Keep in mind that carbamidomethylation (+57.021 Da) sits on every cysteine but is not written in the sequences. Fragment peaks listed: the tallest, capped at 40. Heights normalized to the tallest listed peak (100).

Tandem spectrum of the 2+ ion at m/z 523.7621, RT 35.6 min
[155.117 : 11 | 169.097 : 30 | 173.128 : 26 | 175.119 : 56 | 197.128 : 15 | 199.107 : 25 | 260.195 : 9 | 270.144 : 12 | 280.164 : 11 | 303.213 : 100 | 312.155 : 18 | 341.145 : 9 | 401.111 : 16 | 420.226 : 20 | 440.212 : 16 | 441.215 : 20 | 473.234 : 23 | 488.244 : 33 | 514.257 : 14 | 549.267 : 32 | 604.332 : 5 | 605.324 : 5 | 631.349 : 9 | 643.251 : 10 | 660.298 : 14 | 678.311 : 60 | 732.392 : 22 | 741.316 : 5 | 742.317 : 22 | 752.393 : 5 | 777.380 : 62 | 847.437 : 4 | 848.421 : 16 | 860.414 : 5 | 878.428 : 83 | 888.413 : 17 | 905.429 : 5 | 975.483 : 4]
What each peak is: [(260.20, "y2 +IK"), (420.23, "y3 +C"), (549.27, "y4 +E"), (678.31, "y5 +E"), (777.38, "y6 +V"), (878.43, "y7 +T"), (975.48, "y8 +P"), (488.24, "y8²⁺"), (169.10, "b2 +AP"), (270.14, "b3 +T"), (660.30, "y5-H2O"), (860.41, "y7-H2O"), (199.11, "internal PT")]
Top hit: APTVEECIK 99%
Mods: only the fixed ones | Molecular formula: C44H75N11O16S | Neutral mass: 1045.510 Da | Peptide ends: one end was not made by the enzyme | Order not fixed by the main ion series: I8-K9

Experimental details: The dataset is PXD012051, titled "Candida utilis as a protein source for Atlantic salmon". Sampled organism(s): Salmo salar. The sample: material: blood plasma. The protease here was trypsin. Mass spectrometer used: Q Exactive.